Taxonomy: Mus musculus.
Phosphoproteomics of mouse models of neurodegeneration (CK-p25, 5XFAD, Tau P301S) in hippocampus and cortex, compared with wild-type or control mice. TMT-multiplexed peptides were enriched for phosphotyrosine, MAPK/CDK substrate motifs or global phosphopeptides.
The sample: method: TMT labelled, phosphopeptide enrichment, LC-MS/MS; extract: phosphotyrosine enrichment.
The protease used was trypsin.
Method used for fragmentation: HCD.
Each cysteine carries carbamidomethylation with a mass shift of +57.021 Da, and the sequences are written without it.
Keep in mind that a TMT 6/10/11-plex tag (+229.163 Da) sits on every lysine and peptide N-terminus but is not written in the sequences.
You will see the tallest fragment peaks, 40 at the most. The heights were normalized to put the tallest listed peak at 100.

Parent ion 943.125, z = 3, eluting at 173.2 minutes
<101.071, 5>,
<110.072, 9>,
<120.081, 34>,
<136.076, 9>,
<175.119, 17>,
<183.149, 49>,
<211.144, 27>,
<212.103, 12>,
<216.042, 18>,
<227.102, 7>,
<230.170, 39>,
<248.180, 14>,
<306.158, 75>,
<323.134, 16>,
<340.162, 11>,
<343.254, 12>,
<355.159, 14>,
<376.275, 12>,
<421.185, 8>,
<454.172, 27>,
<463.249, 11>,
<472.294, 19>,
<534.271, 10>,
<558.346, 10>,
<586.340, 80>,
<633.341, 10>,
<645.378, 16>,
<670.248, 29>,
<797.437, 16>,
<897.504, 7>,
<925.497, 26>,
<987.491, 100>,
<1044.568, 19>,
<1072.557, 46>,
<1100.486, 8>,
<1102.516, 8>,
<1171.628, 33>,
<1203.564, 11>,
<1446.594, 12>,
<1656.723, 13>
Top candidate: IENPNQFVPLY[Phospho]TDPQEVLDMR, very high, 99%
Chemical formula: C120[13C]4H193N29[15N]O41PS
Theoretical neutral mass: 2826.3502 Da
Explained intensity: 89%
Cleavages seen: 16 of 20
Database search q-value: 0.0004
Protein: Beta-adducin (Add2, Q9QYB8)
Protein positions: 479-499
Organism: Mus musculus
Precursor neutral mass: 2826.353 Da
Identified fragments: 101.071 [immonium Q], 120.081 [immonium F], 136.076 [immonium Y], 175.119 [y_1], 183.149 [PL-CO internal], 211.144 [PL internal], 212.103 [NP internal], 216.042 [immonium Y(ph)], 230.170 [intact tag], 306.158 [y_2], 340.162 [PNQ internal], 343.254 [b_1], 355.159 [PQE internal], 421.185 [y_3], 454.172 [PLY[Phospho] internal], 472.294 [b_2], 534.271 [y_4], 558.346 [a_3], 586.340 [b_3], 633.341 [y_5], 670.248 [PLY[Phospho]TD internal], 797.437 [b_5], 925.497 [b_6], 987.491 [y_8], 1044.568 [a_7], 1072.557 [b_7], 1102.516 [y_9], 1171.628 [b_8], 1203.564 [y_10], 1446.594 [y_11], 1656.723 [y_13]